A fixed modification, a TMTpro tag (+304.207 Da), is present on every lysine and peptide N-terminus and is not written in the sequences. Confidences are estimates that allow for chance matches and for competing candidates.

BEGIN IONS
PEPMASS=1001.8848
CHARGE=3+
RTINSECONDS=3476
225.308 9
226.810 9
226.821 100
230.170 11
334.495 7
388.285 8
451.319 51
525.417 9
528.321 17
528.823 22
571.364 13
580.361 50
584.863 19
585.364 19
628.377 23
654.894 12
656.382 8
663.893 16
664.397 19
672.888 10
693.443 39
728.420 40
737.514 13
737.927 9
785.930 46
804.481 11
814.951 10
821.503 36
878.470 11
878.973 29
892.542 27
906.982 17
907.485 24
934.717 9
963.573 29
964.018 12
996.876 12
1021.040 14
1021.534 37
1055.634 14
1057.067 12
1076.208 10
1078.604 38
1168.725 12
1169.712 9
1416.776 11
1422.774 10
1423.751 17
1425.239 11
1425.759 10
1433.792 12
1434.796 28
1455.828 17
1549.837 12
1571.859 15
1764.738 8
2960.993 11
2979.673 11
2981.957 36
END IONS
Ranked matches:
1. KGSSSISAEN[Deamidated]GQGIDAAQLEK [firm, 99%]
Mods: deamidation on N10
Chemical formula: C109[13C]21H218N28[15N]6O45
Precursor error: -0.5 ppm
Explained intensity: 57%
Cleavages seen: 16 of 20
Neutral mass: 3002.633 Da
Order not fixed by the main ion series: G2-S5, G11-Q12
Annotation: 451.32: y1, 580.36: y2, 693.44: y3, 821.50: y4, 892.54: y5, 963.57: y6, 1078.60: y7, 1433.79: y11, 737.51: b1, 1055.63: b5, 528.32: b5^2, 1168.73: b6, 584.86: b6^2, 628.38: b7^2, 663.89: b8^2, 1455.83: b9, 728.42: b9^2, 785.93: b10^2, 878.47: b12^2, 906.98: b13^2, 1021.04: b15^2, 804.48: y4-NH3, 1416.78: y11-NH3, 654.89: b8-H2O^2, 528.82: b5^2 isotope, 585.36: b6^2 isotope, 664.40: b8^2 isotope, 907.49: b13^2 isotope

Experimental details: Protease for the digest: trypsin. The spectra were recorded on Orbitrap Fusion Lumos.